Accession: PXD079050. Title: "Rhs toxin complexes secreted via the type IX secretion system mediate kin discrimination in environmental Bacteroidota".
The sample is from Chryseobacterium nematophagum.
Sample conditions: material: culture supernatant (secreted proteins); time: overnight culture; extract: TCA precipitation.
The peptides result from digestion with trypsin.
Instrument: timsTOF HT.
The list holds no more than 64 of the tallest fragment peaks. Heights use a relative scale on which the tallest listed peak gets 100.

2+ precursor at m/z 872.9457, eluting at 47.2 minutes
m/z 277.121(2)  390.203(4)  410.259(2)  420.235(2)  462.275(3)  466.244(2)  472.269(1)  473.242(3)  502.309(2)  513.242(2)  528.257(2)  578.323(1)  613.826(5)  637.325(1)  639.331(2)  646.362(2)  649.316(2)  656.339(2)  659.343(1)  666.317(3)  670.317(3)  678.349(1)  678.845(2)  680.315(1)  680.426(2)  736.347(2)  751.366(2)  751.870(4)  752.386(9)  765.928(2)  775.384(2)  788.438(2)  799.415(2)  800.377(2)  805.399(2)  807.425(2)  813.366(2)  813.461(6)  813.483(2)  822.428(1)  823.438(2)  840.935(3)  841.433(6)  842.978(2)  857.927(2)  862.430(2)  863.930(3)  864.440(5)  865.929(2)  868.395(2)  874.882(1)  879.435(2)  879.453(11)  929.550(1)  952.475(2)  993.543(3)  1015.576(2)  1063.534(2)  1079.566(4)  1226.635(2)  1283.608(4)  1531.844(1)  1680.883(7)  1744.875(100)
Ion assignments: {"462.275": "y4+", "822.428": "y7+", "879.453": "y8+", "1079.566": "y10+", "1226.635": "y11+", "613.826": "y11++", "678.349": "y12++", "751.870": "y13++", "390.203": "b3+", "666.317": "b5+", "1283.608": "b11+", "805.399": "y7-NH3+", "862.430": "y8-NH3+", "1015.576": "y10-CH4SO+", "799.415": "y14-H2O++", "863.930": "precursor-H2O++", "864.440": "precursor-NH3++", "1744.875": "precursor+", "472.269": "int(RPFA)", "678.845": "y12++ isotope"}
Peptide matches:
#1 ELFEFSIGGM(ox)RPFAK	secure
PTMs: oxidation on M10; Elemental formula: C81H121N19O22S; Calculated mass: 1743.8654 Da; Precursor mass error: +6.5 ppm; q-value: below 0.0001; Stretches of unproven order: E1-L2, S6-I7, G9-R11, P12-K15